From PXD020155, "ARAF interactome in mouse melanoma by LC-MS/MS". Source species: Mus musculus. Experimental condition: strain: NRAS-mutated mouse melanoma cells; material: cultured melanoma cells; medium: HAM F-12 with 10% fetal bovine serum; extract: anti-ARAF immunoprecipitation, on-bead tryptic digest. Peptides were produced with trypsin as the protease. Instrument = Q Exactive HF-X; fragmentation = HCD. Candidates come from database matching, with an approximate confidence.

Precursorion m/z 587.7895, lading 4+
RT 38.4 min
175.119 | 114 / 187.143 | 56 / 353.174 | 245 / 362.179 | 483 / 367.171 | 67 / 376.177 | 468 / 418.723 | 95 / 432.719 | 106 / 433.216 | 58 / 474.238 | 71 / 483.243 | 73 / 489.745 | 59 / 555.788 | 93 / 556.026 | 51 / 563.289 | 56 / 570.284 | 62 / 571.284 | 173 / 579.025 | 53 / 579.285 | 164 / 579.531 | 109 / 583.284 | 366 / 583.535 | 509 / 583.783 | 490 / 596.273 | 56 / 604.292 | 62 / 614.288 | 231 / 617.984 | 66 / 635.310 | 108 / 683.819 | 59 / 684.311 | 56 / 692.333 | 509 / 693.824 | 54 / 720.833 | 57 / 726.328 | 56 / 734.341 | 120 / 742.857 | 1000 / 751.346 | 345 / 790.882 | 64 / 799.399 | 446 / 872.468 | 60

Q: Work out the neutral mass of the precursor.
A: 2347.129 Da; that is (m/z − 1.00728) times 4.

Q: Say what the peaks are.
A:
742.857  y12++
583.535  precursor-NH3++++
692.333  y11++
583.783  precursor-NH3++++ iso1
376.177  b6++
799.399  y13++
583.284  precursor-H2O++++
751.346  b6
614.288  b5
571.284  y9++
734.341  y12-NH3++
175.119  y1
635.310  y10++
432.719  b7++
483.243  b8++
474.238  b8-H2O++
367.171  b6-H2O++
790.882  y13-NH3++
604.292  b10++
683.819  y11-NH3++
596.273  b5-H2O

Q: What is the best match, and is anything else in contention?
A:
1. EERQAHLTNQYMQRMASVR (99%)

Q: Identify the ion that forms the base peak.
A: That peak, m/z 742.857, is y12++: the last 12 residues (TNQYMQRMASVR), charge 2+.

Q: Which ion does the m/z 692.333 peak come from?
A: What appears at m/z 692.333 is y11++, namely the last 11 residues (NQYMQRMASVR), charge 2+.

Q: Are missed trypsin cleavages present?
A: Missed cleavages: 2; C-terminal to R3 and R14.